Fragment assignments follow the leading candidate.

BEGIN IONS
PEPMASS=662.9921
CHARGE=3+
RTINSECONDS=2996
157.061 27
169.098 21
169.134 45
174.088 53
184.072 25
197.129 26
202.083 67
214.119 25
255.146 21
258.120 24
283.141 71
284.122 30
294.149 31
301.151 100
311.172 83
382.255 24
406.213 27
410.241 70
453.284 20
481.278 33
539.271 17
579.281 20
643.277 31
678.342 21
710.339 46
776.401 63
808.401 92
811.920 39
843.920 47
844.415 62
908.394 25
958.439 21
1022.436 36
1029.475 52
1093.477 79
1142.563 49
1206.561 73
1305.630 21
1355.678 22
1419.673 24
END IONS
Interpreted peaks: 169.10 [AP internal]; 169.13 [PV-CO internal]; 174.09 [a2]; 184.07 [b2-H2O]; 197.13 [PV internal]; 202.08 [b2]; 214.12 [VN internal]; 283.14 [b3-H2O]; 284.12 [b3-NH3]; 294.15 [y2]; 301.15 [b3]; 311.17 [PVN internal]; 410.24 [PVNV internal]; 579.28 [y5-CH4SO]; 643.28 [y5]; 678.34 [y12-CH4SO(2+)]; 710.34 [y12(2+)]; 776.40 [y14-CH4SO(2+)]; 808.40 [y14(2+)]; 811.92 [y15-CH4SO(2+)]; 843.92 [y15(2+)]; 844.42 [y15(2+) M+1]; 908.39 [y7]; 958.44 [y8-CH4SO]; 1022.44 [y8]; 1029.48 [y9-CH4SO]; 1093.48 [y9]; 1142.56 [y10-CH4SO]; 1206.56 [y10]; 1305.63 [y11]; 1355.68 [y12-CH4SO]; 1419.67 [y12]
Peptide call: NSVAPVNVIANHQGYEM[Oxidation]K [0.99]
Modified residues: oxidation on M17; Molecular formula: C85H135N25O28S; Theoretical neutral mass: 1985.9629 Da; Error: -4.2 ppm; Intensity explained: 88%; Bond coverage: 11 of 17; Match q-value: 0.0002; Source protein: Small heat shock protein (hsp20, D8DUD3); Neutral mass: 1985.954 Da; Order not shown by the fragments: N1-S2, P5-V6, H12-Q13, G14-E16, M17-K18

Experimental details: The sample comes from Segatella baroniae B14. The sample: strain: B14; material: cells; medium: M2-B. Cleavage enzyme: trypsin. The measurements used Q Exactive HF as the mass spectrometer and HCD for fragmentation.